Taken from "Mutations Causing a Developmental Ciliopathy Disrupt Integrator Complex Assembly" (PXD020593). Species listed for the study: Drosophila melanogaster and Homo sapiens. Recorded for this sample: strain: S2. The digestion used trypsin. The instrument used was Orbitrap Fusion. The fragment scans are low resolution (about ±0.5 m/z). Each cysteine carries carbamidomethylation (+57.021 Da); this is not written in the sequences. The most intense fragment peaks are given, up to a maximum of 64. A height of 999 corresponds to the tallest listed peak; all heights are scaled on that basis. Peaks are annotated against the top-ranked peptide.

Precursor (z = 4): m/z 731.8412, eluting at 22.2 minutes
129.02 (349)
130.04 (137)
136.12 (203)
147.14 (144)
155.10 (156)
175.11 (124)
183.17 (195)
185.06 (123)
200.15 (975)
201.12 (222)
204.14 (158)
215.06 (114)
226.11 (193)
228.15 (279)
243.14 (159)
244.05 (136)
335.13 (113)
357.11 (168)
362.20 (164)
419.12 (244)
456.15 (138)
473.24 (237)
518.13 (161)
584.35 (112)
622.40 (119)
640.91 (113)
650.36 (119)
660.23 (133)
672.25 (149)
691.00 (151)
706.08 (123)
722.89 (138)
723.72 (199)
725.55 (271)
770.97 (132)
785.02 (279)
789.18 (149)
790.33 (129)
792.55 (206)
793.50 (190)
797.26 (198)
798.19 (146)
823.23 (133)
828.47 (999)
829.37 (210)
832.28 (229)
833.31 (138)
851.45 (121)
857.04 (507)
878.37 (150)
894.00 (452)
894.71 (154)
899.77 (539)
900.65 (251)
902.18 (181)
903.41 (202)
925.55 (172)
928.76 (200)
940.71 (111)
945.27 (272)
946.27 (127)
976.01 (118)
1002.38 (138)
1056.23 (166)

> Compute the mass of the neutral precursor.
By the relation M = (m/z − 1.00728) × 4, M is 2923.336 Da.

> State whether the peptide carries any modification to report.
Negative.

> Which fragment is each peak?
147.14  y1
204.14  y2
335.13  y3
650.36  y6
797.26  y7
925.55  y8
828.47  y14²⁺
878.37  y15²⁺
857.04  y22³⁺
899.77  y23³⁺
228.15  b2
357.11  b3
129.02  y1-H2O
894.00  y23-H2O³⁺
200.15  a2

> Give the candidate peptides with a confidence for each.
NLETDLQNNKVPQCDDDKFSEVMGK, 99%

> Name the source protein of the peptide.
Protein diaphanous (dia, P48608, Drosophila melanogaster), residues 898 to 922 (other genes whose proteins hold it: 1).

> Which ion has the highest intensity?
m/z 828.47 corresponds to y14²⁺, i.e. the last 14 residues (PQCDDDKFSEVMGK), charge 2+.

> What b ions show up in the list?
b2 and b3.